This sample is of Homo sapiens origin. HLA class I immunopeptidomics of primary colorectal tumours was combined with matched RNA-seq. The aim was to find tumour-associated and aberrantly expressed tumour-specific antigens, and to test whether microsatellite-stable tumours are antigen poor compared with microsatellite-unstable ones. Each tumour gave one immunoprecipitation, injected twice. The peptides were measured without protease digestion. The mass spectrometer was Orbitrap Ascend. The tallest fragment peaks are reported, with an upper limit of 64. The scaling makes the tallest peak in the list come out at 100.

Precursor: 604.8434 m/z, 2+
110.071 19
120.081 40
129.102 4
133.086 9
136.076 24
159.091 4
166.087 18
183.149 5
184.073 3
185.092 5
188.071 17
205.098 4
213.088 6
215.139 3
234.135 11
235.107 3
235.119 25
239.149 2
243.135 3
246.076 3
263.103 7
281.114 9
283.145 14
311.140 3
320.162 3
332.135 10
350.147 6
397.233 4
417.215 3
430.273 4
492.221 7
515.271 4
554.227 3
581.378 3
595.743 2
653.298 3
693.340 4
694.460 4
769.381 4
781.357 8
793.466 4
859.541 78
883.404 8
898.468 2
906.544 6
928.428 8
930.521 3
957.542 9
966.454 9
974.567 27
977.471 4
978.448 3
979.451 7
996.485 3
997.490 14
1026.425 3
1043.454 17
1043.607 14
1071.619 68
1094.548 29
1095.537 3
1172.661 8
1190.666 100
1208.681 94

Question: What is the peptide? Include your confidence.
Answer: HPDPTRLLLF, probability 0.99

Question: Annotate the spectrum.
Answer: 166.087 -> y1 +F, 859.541 -> y7, 430.273 -> y7++, 974.567 -> y8 +D, 1071.619 -> y9 +P, 235.119 -> b2 +HP, 350.147 -> b3 +D, 930.521 -> b8, 1043.607 -> b9 +L, 957.542 -> y8-NH3, 332.135 -> b3-H2O, 1208.681 -> p, 581.378 -> internal PTRLL, 694.460 -> internal PTRLLL, 110.071 -> imm. H, 120.081 -> imm. F

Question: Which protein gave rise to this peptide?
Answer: Transducin beta-like protein 3 (TBL3, Q12788), residues 160 to 169.

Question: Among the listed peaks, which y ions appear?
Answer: y1, y7, y8 and y9.

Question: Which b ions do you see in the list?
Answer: b2, b3, b8 and b9.